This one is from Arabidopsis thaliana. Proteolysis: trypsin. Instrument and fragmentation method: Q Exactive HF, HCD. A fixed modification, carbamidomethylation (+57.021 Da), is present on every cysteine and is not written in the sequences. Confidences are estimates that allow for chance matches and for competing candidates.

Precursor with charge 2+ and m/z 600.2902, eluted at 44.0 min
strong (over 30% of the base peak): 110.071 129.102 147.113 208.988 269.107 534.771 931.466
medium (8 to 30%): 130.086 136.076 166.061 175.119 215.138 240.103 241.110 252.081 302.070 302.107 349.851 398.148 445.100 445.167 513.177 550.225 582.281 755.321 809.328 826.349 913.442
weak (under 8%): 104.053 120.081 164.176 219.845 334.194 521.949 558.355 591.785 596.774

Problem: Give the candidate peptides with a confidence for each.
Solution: MHEDEIANLK
Probability: 99%

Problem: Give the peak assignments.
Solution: 147.113 y1 | 558.355 y5 | 931.466 y8 | 534.771 y9²⁺ | 269.107 b2 | 398.148 b3 | 513.177 b4 | 826.349 b7 | 129.102 y1-H2O | 130.086 y1-NH3 | 241.110 a2 | 591.785 p-NH3²⁺ | 104.053 imm(M) | 110.071 imm(H)